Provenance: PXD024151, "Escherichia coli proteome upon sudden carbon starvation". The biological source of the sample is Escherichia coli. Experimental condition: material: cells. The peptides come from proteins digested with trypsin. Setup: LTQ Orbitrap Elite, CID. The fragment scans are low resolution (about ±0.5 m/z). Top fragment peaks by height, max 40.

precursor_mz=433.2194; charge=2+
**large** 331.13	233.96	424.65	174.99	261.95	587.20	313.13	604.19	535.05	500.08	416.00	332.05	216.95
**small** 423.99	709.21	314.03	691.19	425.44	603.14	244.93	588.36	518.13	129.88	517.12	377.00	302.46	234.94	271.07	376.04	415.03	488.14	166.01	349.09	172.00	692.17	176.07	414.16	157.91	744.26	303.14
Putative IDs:
1. NFSGERR | 98%
Chemical formula: C35H56N14O12
Calculated mass: 864.4202 Da
Share of listed intensity explained: 64%
Backbone bonds with an ion: 5 of 6
Protein: ATP-dependent RNA helicase DeaD (deaD, Q8XA87)
Species: Escherichia coli
Measured neutral mass: 864.424 Da
Residues whose order the peaks leave open: G4-E5
Peaks accounted for:
y1-17 157.91
y1 174.99
a2 233.96
b2-17 244.93
b2 261.95
y5^2 302.46
y2-18 313.13
y2 331.13
b3 349.09
y6^2 376.04
prec-18^2 423.99
y4 or b5-18 517.12
b5-17 518.13
b5 535.05
y5-17 587.20
y5-17 iso1 588.36
y5 604.19
b6 691.19
b6 iso1 692.17